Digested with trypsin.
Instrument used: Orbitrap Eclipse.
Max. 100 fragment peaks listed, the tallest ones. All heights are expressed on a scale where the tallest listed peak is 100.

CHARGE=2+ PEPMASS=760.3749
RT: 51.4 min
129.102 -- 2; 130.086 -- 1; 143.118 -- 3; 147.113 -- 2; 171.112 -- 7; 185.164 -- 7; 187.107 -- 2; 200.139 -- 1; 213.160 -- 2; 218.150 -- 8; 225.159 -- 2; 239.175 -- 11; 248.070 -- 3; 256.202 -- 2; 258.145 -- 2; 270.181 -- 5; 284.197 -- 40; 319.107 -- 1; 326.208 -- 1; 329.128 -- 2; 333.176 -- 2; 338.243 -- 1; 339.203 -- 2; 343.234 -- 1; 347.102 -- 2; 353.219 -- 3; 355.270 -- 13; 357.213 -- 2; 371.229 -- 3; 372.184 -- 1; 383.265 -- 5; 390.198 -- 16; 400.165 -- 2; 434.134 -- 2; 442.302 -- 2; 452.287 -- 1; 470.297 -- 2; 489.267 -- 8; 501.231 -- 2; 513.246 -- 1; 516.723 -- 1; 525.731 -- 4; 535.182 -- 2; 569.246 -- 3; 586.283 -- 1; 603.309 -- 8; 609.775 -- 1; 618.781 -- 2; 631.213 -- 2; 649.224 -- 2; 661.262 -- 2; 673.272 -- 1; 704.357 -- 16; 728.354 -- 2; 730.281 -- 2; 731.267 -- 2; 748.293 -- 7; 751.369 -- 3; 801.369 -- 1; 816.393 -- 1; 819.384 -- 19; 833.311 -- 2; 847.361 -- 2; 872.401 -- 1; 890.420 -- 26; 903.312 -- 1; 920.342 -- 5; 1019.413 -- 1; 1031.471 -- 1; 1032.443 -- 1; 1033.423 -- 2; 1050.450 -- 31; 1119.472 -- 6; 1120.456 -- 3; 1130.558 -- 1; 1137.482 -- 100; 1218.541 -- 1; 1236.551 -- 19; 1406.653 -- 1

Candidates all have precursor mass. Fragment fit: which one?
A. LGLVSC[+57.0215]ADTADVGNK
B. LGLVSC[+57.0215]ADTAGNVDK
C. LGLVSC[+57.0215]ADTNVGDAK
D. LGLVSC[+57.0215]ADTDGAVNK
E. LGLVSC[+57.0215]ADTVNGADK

C - LGLVSC[+57.0215]ADTNVGDAK. The b and y ions that match come to 17 for A, 17 for B, 22 for C, 17 for D and 20 for E.

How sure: 0.99
Labelled peaks:
| m/z | ion |
|---|---|
| 129.102 | y1-18 |
| 130.086 | y1-17 |
| 143.118 | a2 |
| 147.113 | y1 |
| 171.112 | b2 |
| 185.164 | internal-LV-28 |
| 187.107 | internal-VS |
| 200.139 | y2-18 |
| 213.160 | internal-LV |
| 218.150 | y2 |
| 248.070 | internal-SC[+57.0215] |
| 256.202 | a3 |
| 270.181 | internal-GLV |
| 284.197 | b3 |
| 319.107 | internal-SC[+57.0215]A |
| 333.176 | y3 |
| 347.102 | internal-C[+57.0215]AD |
| 355.270 | a4 |
| 357.213 | internal-GLVS |
| 372.184 | y4-18 |
| 383.265 | b4 |
| 390.198 | y4 |
| 434.134 | internal-SC[+57.0215]AD |
| 442.302 | a5 |
| 452.287 | b5-18 |
| 470.297 | b5 |
| 489.267 | y5 |
| 516.723 | y10-18(2+) |
| 525.731 | y10(2+) |
| 569.246 | y11(2+) |
| 586.283 | y6-17 |
| 603.309 | y6 |
| 609.775 | y12-18(2+) |
| 618.781 | y12(2+) |
| 704.357 | y7 |
| 751.369 | prec-18(2+) |
| 801.369 | y8-18 |
| 816.393 | b8 |
| 819.384 | y8 |
| 890.420 | y9 |
| 1032.443 | y10-18 |
| 1033.423 | y10-17 |
| 1050.450 | y10 |
| 1119.472 | y11-18 |
| 1120.456 | y11-17 |
| 1130.558 | b11 |
| 1137.482 | y11 |
| 1218.541 | y12-18 |
| 1236.551 | y12 |
| 1406.653 | y14 |